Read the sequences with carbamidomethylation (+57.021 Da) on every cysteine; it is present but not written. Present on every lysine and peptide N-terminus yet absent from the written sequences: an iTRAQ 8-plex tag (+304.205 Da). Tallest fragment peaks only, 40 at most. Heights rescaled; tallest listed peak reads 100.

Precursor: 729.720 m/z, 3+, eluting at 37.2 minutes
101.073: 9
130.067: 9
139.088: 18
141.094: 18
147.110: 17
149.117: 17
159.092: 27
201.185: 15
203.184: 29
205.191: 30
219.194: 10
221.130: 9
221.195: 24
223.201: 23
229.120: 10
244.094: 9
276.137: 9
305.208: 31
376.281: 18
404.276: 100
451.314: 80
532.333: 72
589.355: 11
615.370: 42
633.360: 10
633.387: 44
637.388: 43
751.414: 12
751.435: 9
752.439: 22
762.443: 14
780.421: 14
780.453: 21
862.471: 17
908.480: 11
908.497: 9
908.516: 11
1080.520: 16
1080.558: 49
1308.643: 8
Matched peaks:
mz,ion
451.314,y1 +K
637.388,y2 +W
751.435,y3 +N
404.276,b1 +V
532.333,b2 +Q
633.387,b3 +T
780.453,b4 +F
908.516,b5 +Q
1080.558,b7 +GD
1308.643,b9 +LD
862.471,y4-NH3
615.370,b3-H2O
762.443,b4-H2O
376.281,a1
159.092,W immonium
305.208,intact tag
Candidate: VQTFQGDLDQNWK
ID confidence: very high
PTMs: only the fixed ones; Monoisotopic mass: 2186.1581 Da; Matched intensity: 62%; Cleavages seen: 10 of 12; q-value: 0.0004; Precursor neutral mass: 2186.138 Da; Order not shown by the fragments: G6-D7, L8-D9

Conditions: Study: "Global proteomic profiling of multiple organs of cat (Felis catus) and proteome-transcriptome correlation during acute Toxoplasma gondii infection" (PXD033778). In terms of species, the sample is from Felis catus. Digestion of the proteins employed trypsin. The instrument in this experiment was TripleTOF 5600.